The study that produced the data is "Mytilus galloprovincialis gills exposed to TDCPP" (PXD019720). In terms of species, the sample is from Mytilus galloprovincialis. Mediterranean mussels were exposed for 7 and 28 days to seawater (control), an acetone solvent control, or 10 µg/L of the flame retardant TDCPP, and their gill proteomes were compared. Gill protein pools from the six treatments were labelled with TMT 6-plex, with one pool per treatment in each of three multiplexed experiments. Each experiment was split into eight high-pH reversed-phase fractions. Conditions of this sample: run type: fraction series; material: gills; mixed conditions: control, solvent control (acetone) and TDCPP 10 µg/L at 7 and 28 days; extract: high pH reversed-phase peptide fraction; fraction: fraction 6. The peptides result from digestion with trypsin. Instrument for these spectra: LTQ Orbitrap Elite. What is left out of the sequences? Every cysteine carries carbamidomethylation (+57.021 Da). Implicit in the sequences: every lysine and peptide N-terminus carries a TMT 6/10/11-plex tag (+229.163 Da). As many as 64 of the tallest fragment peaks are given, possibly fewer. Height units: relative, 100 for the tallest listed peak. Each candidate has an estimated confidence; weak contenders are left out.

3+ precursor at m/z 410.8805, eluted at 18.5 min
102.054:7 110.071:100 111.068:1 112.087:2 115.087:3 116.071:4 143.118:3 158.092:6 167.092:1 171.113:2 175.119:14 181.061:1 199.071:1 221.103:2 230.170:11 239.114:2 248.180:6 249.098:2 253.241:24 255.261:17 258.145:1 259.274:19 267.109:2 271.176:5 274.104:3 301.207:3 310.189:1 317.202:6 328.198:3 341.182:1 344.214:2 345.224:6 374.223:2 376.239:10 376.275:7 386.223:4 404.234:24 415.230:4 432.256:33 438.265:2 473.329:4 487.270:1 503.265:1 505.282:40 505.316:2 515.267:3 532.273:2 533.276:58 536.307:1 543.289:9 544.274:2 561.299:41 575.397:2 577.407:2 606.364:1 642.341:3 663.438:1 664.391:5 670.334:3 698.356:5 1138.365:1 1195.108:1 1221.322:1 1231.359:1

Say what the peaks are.
- 175.119: y1 +R
- 345.224: y3 +GL
- 432.256: y4 +S
- 561.299: y5 +E
- 698.356: y6 +H
- 317.202: b1 +S
- 404.234: b2 +S
- 533.276: b3 +E
- 670.334: b4 +H
- 158.092: y1-NH3
- 271.176: y2-NH3
- 328.198: y3-NH3
- 415.230: y4-NH3
- 543.289: y5-H2O
- 544.274: y5-NH3
- 386.223: b2-H2O
- 515.267: b3-H2O
- 376.239: a2
- 505.282: a3
- 642.341: a4
- 143.118: int(GL-CO)
- 171.113: int(GL)
- 239.114: int(EH-CO)
- 249.098: int(EH-H2O)
- 258.145: int(SGL)
- 267.109: int(EH)
- 274.104: int(ESG)
- 102.054: imm E
- 110.071: imm H
- 112.087: imm R-NH3
- 230.170: cleaved tag

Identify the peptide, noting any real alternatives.
SSEHESGLR
Estimated confidence: 0.99